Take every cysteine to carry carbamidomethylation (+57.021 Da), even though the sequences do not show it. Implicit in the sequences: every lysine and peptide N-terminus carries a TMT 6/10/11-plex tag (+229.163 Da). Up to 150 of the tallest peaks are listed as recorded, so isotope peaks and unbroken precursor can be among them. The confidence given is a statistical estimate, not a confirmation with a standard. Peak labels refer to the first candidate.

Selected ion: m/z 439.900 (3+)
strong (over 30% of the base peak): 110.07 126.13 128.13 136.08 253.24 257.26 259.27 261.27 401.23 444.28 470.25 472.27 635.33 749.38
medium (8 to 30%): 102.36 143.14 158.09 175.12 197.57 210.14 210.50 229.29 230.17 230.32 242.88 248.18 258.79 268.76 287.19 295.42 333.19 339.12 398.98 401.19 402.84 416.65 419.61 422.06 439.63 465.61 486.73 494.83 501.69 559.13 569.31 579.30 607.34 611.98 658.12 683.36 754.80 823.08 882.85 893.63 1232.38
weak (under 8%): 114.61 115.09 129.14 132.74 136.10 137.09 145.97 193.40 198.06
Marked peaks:
  175.12 y1 +R
  333.19 y3 +TG
  470.25 y4 +H
  569.31 y5 +V
  683.36 y6 +N
  287.19 b1 +G
  401.23 b2 +N
  472.27 b3 +A
  635.33 b4 +Y
  749.38 b5 +N
  158.09 y1-NH3
  444.28 a3
  607.34 a4
  110.07 imm(H)
  136.08 imm(Y)
  230.17 whole tag
  126.13 reporter ion
  128.13 reporter ion
  129.14 reporter ion
Potential peptides: {"GNAYNVHTGR": "very high"}
Elemental formula: C53[13C]4H89N18[15N]O17
Calculated mass: 1316.6788 Da
Share of listed intensity explained: 50%
Backbone bonds with an ion: 8 of 9
Species: Mytilus galloprovincialis
Observed mass: 1316.678 Da
Order not shown by the fragments: T8-G9

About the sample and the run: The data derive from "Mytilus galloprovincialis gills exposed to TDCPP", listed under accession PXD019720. The biological source of the sample is Mytilus galloprovincialis. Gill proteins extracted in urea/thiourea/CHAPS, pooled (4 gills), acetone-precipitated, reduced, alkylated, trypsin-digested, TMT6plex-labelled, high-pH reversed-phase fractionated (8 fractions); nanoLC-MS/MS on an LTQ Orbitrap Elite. Conditions of this sample: run type: fraction series; material: gills; mixed conditions: control, solvent control (acetone) and TDCPP 10 µg/L at 7 and 28 days; extract: high pH reversed-phase peptide fraction; fraction: fraction 8. Protein cleavage by trypsin. Run on LTQ Orbitrap Elite.